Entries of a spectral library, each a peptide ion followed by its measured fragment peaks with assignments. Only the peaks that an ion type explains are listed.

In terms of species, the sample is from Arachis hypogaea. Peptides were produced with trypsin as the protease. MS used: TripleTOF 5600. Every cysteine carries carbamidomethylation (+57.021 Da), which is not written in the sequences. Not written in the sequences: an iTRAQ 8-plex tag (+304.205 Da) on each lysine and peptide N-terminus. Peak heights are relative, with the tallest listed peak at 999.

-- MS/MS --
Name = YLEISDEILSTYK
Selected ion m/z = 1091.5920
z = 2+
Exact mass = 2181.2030
mz,Relative intensity,label
451.316,247,y1
468.270,999,b1
710.395,964,b3
802.468,392,y4
823.488,160,b4
915.547,218,y5
1025.540,438,b6
1082.596,333,precursor-H2O²⁺
1154.595,421,b7
1157.677,422,y7
1267.663,307,b8
1359.738,145,y9
1467.774,221,b10
Confidence: almost certain

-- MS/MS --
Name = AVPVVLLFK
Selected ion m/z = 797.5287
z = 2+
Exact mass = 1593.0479
mz,Relative intensity,label
305.211,73,intact tag
348.251,41,a1
376.249,687,b1
447.322,107,a2
451.315,227,y1
475.318,567,b2
598.382,123,y2
671.431,32,b4
711.461,40,y3
770.520,34,b5
824.541,39,y4
883.604,37,b6
996.691,35,b7
1119.742,355,y7
1218.808,45,y8
1594.053,999,precursor
Confidence: almost certain

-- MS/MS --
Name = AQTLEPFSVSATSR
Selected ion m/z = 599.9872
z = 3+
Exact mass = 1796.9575
mz,Relative intensity,label
175.119,180,y1
245.126,147,y2-NH3
376.244,999,b1
521.271,229,y5
587.346,258,b3-H2O
605.371,215,b3
620.333,156,y6
707.378,131,y7
718.453,114,b4
847.487,139,b5
951.495,262,y9
Confidence: almost certain